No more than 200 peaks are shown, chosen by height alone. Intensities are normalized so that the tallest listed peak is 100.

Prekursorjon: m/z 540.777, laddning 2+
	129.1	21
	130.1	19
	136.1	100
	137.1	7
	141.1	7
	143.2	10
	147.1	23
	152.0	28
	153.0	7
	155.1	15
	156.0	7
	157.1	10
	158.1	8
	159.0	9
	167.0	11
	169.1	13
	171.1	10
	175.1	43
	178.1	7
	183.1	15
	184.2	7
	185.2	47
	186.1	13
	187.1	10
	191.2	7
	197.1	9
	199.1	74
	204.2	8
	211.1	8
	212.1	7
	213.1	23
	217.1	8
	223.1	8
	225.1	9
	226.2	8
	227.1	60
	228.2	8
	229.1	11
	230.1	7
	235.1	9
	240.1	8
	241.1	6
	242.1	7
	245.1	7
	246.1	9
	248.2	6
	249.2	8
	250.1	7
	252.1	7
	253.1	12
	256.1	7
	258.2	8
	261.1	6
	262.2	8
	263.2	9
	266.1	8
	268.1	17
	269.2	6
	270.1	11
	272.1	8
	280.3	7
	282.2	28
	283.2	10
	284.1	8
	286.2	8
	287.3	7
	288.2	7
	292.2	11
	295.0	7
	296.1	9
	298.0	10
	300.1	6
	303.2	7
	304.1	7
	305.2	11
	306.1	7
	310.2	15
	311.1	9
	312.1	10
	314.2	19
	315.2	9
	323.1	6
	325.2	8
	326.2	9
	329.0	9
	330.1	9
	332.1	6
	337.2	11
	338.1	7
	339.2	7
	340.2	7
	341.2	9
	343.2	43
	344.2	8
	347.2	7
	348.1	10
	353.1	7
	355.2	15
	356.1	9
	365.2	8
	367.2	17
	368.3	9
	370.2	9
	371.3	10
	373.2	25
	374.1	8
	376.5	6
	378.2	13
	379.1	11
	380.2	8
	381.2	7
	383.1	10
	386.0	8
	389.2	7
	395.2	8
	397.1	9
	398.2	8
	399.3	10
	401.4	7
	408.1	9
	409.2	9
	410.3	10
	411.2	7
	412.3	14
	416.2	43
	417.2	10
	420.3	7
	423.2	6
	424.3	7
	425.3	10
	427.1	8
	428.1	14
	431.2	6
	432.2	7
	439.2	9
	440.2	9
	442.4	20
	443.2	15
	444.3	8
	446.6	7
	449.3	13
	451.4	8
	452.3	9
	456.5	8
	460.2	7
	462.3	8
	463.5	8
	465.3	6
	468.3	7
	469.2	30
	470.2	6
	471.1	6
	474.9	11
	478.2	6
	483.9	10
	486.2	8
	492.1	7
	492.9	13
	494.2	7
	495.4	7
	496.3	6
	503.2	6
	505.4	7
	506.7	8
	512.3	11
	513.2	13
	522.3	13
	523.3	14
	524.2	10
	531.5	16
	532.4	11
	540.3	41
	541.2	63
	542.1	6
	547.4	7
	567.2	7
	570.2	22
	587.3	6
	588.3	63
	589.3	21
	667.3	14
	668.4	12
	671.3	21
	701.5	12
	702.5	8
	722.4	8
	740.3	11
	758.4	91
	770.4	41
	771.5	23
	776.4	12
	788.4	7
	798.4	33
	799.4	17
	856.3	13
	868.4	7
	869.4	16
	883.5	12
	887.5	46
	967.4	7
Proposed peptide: VLS[Phospho]IGDGIAR
Assignment confidence: 99%
Alternative assignments: none close
PTMs: phosphorylation on S3
Elemental formula: C43H78N13O17P
Calculated monoisotopic mass: 1079.5376 Da
Matched intensity: 16%
Protein match: ATP synthase F(1) complex subunit alpha, mitochondrial (Atp5f1a, Q03265)
Organism: Mus musculus
Stretches of unproven order: V1-L2, G5-D6
Interpreted peaks:
y6 588.3
a2 185.2
y4 416.2
y1 175.1
y8-H3PO4 770.4
b3-H3PO4 282.2
b2 213.1
y8-H3PO4 isotope 771.5
y6 isotope 589.3
y7 701.5
y9-H3PO4 883.5
y4 isotope 417.2
b5-H3PO4 452.3
y2 246.1
b7 722.4
b4-H3PO4 395.2
b6-H3PO4 567.2
y8 868.4
a4 465.3

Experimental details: The biological source of the sample is Mus musculus. Acquired on Orbitrap Fusion Lumos. Fragment masses are of low resolution, good to about 0.5 m/z.